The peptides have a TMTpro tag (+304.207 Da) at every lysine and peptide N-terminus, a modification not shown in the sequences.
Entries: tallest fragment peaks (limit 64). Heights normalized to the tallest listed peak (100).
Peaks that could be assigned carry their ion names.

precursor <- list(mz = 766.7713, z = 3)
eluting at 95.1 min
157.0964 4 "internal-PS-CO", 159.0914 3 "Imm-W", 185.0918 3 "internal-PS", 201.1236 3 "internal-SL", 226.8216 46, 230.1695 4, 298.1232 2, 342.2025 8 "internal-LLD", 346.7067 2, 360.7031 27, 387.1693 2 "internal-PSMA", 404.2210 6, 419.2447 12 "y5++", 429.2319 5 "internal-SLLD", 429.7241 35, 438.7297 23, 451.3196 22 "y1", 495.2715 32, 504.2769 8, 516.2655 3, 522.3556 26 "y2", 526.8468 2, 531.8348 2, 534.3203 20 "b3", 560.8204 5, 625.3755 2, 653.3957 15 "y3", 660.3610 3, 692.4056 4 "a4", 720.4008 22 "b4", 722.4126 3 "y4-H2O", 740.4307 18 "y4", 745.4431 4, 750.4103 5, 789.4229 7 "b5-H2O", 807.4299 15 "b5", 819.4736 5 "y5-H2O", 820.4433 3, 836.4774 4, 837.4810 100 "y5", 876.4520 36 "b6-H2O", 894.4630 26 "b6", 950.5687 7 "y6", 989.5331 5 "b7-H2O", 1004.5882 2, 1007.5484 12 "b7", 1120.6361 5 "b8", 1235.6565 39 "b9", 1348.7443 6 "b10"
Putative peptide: TGAWSSLLDIIPSMAK
ID confidence: 0.99
Next best: none close
Calculated mass: 2297.2950 Da
Mass error: -1.3 ppm
Share of listed intensity explained: 66%
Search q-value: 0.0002
Observed mass: 2297.292 Da
Order not shown by the fragments: T1-A3

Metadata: Protein cleavage by trypsin. Acquisition was done on Orbitrap Fusion Lumos.